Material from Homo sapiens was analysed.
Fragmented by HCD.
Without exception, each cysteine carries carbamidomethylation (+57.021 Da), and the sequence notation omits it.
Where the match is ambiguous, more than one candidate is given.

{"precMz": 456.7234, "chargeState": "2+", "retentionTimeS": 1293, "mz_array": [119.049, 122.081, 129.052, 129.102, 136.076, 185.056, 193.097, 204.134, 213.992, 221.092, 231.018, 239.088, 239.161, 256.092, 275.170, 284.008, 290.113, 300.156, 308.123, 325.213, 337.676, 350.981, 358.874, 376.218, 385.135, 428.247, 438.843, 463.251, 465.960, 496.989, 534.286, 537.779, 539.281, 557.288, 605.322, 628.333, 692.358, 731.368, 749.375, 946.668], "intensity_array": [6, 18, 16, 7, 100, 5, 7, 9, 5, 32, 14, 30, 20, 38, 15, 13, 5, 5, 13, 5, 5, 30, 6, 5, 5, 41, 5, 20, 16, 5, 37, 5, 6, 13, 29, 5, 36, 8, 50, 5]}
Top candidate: YGSAASTAGK
Assignment confidence: 0.99
Lower-ranked matches: -
Formula: C38H61N11O15
Calculated monoisotopic mass: 911.4349 Da
Precursor mass error: -2.9 ppm
Bond coverage: 8 of 9
From protein: Beta-taxilin (TXLNB, Q8N3L3)
Taxon: Homo sapiens
Peak annotations: 129.102 is y1-H2O, 136.076 is immonium Y, 193.097 is a2, 204.134 is y2, 221.092 is b2, 275.170 is y3, 290.113 is b3-H2O, 308.123 is b3, 337.676 is y8-H2O^2+, 376.218 is y4, 463.251 is y5, 534.286 is y6, 605.322 is y7, 692.358 is y8, 731.368 is y9-H2O, 749.375 is y9